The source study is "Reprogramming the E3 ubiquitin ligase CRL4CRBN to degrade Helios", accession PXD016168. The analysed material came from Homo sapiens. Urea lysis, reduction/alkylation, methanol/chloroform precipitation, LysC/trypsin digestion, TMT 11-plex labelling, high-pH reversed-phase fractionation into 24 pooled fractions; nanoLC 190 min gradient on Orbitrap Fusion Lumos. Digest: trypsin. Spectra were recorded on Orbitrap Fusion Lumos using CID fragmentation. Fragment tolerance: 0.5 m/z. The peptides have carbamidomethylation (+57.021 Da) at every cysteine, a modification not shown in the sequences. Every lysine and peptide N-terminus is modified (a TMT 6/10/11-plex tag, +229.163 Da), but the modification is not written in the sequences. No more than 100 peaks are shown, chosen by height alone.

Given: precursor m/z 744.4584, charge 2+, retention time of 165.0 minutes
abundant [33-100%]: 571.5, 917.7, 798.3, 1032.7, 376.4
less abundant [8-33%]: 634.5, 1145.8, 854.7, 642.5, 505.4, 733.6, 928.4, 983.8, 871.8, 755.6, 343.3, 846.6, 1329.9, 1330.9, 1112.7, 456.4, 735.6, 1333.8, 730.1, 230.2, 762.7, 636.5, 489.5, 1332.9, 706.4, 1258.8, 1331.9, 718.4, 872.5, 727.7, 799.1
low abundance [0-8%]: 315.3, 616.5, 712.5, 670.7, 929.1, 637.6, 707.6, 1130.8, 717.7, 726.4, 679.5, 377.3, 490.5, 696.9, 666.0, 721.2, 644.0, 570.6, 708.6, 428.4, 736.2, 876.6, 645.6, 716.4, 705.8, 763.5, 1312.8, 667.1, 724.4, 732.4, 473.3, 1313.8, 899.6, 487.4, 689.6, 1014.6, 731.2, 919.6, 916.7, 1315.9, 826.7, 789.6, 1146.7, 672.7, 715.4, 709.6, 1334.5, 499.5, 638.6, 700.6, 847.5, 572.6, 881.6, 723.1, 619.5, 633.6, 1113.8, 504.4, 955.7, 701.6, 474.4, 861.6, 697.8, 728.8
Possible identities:
  LIDALVEEK	99%
Modifications: only the fixed ones
Monoisotopic mass: 1486.9012 Da
Precursor error: +0.7 ppm
Share of listed intensity explained: 58%
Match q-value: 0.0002
From protein: DNA transposase THAP9 (THAP9, Q9H5L6)
Residues: 170-178
Protein's organism: Homo sapiens
Precursor neutral mass: 1486.902 Da
Fragment ions: 571.5 [b3] | 917.7 [y6] | 1032.7 [y7] | 376.4 [y1] | 634.5 [y3] | 1145.8 [y8] | 854.7 [b6] | 642.5 [b4] | 505.4 [y2] | 733.6 [y4] | 983.8 [b7] | 755.6 [b5] | 343.3 [b1] | 846.6 [y5] | 1112.7 [b8] | 456.4 [b2] | 735.6 [precursor-H2O++] | 315.3 [a1] | 616.5 [y3-H2O] | 377.3 [y1 isotope] | 428.4 [a2] | 899.6 [y6-H2O] | 487.4 [y2-H2O] | 1014.6 [y7-H2O] | 826.7 [a6] | 1146.7 [y8 isotope] | 847.5 [y5 isotope] | 572.6 [b3 isotope] | 1113.8 [b8 isotope]